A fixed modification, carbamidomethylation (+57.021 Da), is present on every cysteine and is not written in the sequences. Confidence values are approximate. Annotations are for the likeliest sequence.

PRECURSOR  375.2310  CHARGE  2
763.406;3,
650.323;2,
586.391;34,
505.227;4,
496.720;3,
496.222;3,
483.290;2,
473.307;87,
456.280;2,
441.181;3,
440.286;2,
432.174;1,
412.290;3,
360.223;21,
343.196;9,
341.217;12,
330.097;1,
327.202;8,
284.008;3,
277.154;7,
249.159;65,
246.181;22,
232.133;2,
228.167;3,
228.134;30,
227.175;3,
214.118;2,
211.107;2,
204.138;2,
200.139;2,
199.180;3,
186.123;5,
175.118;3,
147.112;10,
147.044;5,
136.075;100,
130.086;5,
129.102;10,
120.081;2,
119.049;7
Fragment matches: 129.102 y1-H2O, 130.086 y1-NH3, 136.075 imm. Y, 147.112 y1, 186.123 internal NV-CO, 199.180 internal II-CO, 200.139 internal IN-CO, 214.118 internal NV, 227.175 internal II, 228.134 internal IN, 246.181 y2, 249.159 a2, 277.154 b2, 327.202 internal INV, 341.217 internal IIN, 343.196 y3-NH3, 360.223 y3, 440.286 internal IINV, 456.280 y4-NH3, 473.307 y4, 586.391 y5
Possible peptides:
- YIINVK: 99%
Modifications: none; Elemental formula: C36H60N8O9; Intensity explained: 89%; Neutral mass: 748.447 Da; Stretches of unproven order: none

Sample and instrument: The sample under study is from Homo sapiens. For digestion, trypsin was used. Fragmentation type: HCD.